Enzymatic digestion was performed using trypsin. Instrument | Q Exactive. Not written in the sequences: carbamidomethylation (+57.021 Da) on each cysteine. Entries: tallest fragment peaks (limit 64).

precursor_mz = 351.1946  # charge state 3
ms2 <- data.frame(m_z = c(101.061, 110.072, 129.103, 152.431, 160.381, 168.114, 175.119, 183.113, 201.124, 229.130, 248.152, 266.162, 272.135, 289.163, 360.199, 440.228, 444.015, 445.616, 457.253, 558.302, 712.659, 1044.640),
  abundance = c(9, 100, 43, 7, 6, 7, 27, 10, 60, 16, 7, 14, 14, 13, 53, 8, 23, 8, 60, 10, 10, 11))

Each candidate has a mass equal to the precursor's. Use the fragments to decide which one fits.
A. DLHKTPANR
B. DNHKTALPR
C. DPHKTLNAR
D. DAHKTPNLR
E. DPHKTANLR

A (DLHKTPANR). In terms of matched b and y ions, the counts are 6 for A, 1 for B, 2 for C, 1 for D and 1 for E.

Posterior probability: 99%
Fragment assignments: immonium H at 110.072 | y1 at 175.119 | a2 at 201.124 | y4^2 at 229.130 | HK internal at 266.162 | y2-17 at 272.135 | y2 at 289.163 | y3 at 360.199 | y4-17 at 440.228 | y4 at 457.253 | y5 at 558.302